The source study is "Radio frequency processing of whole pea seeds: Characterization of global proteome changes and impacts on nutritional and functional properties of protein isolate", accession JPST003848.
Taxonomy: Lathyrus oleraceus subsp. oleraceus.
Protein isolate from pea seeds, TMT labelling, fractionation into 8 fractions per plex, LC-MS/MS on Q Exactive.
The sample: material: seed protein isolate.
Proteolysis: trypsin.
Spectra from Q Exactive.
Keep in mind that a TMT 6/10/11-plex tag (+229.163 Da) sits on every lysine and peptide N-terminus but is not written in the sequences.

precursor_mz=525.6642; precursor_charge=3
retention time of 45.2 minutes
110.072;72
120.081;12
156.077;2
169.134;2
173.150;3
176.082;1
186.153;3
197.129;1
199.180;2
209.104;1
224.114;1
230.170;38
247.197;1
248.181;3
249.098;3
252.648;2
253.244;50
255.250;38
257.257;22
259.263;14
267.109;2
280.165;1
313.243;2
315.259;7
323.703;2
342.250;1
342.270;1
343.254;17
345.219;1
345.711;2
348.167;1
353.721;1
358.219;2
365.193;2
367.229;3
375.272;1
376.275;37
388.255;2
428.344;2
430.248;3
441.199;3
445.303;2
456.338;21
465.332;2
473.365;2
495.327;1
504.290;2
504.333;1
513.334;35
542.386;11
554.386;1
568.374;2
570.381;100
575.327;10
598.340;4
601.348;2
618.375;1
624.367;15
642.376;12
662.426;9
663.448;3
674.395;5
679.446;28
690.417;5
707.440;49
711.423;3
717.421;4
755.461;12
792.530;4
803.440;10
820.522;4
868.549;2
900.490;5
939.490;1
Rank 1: ILNHLIEHK, confident, 99%
PTMs: only the fixed ones; Precursor mass error: -0.1 ppm; Matched intensity: 66%; Protein: UTP--glucose-1-phosphate uridylyltransferase (KIW84_021447, A0A9D4Y9Y0); Location: 234-242; Protein's organism: Pisum sativum; Residues the ladder does not order: none
Peaks accounted for: b3 at 570.381, imm H at 110.072, b4 at 707.440, cleaved tag at 230.170, y1 at 376.275, y2 at 513.334, a4 at 679.446, b2 at 456.338, b1 at 343.254, y3-18 at 624.367, y3 at 642.376, y4 at 755.461, a3 at 542.386, a1 at 315.259, b4-17 at 690.417, a5 at 792.530, b5 at 820.522, int. EH-18 at 249.098, b4-17(2+) at 345.711, int. EH at 267.109, a2 at 428.344, int. LNH at 365.193, y5 at 868.549, y2-18 at 495.327, b4-18(2+) at 345.219